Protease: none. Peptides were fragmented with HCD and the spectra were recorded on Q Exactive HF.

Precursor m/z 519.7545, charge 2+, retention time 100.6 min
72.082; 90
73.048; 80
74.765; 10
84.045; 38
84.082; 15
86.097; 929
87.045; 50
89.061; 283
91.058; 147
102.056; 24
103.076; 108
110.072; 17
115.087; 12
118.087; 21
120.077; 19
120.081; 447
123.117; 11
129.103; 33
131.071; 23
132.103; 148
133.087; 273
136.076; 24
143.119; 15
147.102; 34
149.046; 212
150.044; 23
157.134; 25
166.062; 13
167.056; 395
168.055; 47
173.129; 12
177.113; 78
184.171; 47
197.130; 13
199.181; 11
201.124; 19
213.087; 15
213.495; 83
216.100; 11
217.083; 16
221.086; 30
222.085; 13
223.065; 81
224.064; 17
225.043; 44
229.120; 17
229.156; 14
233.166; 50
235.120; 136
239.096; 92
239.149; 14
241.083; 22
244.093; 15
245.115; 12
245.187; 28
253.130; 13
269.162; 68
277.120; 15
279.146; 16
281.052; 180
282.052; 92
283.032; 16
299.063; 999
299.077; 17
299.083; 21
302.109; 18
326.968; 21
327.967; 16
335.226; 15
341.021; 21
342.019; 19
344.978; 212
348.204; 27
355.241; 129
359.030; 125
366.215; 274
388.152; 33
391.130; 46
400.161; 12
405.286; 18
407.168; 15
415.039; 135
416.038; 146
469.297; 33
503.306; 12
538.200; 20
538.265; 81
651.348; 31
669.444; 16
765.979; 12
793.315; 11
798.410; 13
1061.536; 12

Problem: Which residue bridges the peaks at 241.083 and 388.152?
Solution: Measured gap 147.069 versus residue mass 147.068: a match to phenylalanine (F).

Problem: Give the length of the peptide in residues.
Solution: Residue count: 9.

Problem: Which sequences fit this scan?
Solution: [-17.0265]-QEFLGDPHL
Conf.: 0.90
Not ruled out: none

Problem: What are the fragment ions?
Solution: a1 at 84.045 | immonium L/I at 86.097 | immonium E at 102.056 | immonium H at 110.072 | immonium F at 120.081 | y1 at 132.103 | a2 at 213.087 | b2 at 241.083 | y2 at 269.162 | y3-H2O at 348.204 | y3 at 366.215 | b3 at 388.152 | internal GDPH at 407.168 | y5 at 538.265 | y6 at 651.348

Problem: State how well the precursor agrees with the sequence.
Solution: Theory gives m/z 519.7482; the error is then +12.2 ppm.

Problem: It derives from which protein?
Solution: Gamma-tubulin complex component 4 (TUBGCP4, Q9UGJ1), residues 109 to 117.

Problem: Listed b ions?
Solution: b2 and b3.